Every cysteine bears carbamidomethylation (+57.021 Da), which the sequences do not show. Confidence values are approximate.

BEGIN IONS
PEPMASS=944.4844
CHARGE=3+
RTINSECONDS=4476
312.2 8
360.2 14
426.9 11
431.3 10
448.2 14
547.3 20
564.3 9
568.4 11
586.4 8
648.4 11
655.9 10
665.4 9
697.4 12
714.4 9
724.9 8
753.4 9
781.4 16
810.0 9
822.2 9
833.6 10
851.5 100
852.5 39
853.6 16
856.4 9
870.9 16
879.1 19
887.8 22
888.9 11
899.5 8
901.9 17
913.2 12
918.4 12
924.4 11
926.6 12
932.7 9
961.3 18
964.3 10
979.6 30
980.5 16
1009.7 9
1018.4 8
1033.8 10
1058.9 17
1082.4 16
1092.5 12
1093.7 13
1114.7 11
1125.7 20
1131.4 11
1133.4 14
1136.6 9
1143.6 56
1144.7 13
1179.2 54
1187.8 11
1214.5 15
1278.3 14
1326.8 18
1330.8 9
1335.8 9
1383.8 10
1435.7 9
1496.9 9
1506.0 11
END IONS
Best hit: LGYAAAGLDLLMHGIGWLQPGEGAHQR (very strong)
Calculated mass: 2830.4337 Da
Precursor error: -0.8 ppm
Intensity explained: 42%
Bond coverage: 13 of 26
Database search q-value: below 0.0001
Organism: Cutibacterium granulosum
Observed mass: 2830.431 Da
Annotation: b6 547.3 | y5 568.4 | y6 697.4 | y13^2 724.9 | y14^2 753.4 | y23^3 810.0 | y15^2 822.2 | y24^3 or y8-18 833.6 | y8 851.5 | y8 iso1 852.5 | b17^2 870.9 | y16^2 887.8 | y9 979.6 | y9 iso1 980.5 | y10 1092.5 | y20^2 1114.7 | b24-18^2 1187.8 | y23^2 1214.5 | b13 1326.8 | y12 1335.8 | b14 1383.8 | b15 1496.9 | y14 1506.0

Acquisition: The material is from Cutibacterium granulosum DSM 20700. The digest was prepared with trypsin. Fragmentation by CID; spectra measured on Orbitrap Fusion Lumos. Fragments were measured at unit resolution, so match them within 0.5 m/z.